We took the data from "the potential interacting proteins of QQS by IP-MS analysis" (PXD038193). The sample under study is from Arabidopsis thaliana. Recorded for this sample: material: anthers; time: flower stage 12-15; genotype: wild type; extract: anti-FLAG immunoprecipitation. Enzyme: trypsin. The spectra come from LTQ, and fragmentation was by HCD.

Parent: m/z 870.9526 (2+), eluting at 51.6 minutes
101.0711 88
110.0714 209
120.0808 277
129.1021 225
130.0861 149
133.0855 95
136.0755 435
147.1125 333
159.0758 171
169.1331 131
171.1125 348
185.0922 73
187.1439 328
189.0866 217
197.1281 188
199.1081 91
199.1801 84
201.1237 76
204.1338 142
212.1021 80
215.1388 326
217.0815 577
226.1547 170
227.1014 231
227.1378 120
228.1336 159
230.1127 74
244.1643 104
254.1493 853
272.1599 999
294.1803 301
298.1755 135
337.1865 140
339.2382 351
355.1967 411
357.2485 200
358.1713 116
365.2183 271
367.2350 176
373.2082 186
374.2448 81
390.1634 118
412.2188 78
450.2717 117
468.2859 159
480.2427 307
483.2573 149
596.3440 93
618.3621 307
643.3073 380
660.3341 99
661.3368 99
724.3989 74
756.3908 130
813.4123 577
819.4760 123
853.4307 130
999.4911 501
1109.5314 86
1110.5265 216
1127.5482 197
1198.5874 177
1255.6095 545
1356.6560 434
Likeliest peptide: IGTLTGAQWGLYDAFK, probability 99%
PTMs: none; Elemental formula: C82H121N19O23; Calculated mass: 1739.8883 Da; Matched intensity: 66%; Backbone bonds with an ion: 14 of 15; Protein match: Mitochondrial phosphate carrier protein 3, mitochondrial (MPT3, Q9FMU6); Taxon: Arabidopsis thaliana; Measured neutral mass: 1739.891 Da; Specificity: one end was not made by the enzyme; Order not shown by the fragments: I1-G2
Peak labels: 147.1125 [y1], 294.1803 [y2], 365.2183 [y3], 480.2427 [y4], 643.3073 [y5], 756.3908 [y6], 813.4123 [y7], 999.4911 [y8], 1127.5482 [y9], 1198.5874 [y10], 1255.6095 [y11], 1356.6560 [y12], 171.1125 [b2], 272.1599 [b3], 129.1021 [y1-H2O], 130.0861 [y1-NH3], 1109.5314 [y9-H2O], 1110.5265 [y9-NH3], 254.1493 [b3-H2O], 367.2350 [b4-H2O], 596.3440 [b7-H2O], 724.3989 [b8-H2O], 244.1643 [a3], 159.0758 [internal GT], 187.1439 [internal TL-CO], 197.1281 [internal TL-H2O], 212.1021 [internal TGA-H2O], 215.1388 [internal TL], 230.1127 [internal TGA], 358.1713 [internal TGAQ], 373.2082 [internal GTLT], 101.0711 [Q immonium], 120.0808 [F immonium], 136.0755 [Y immonium]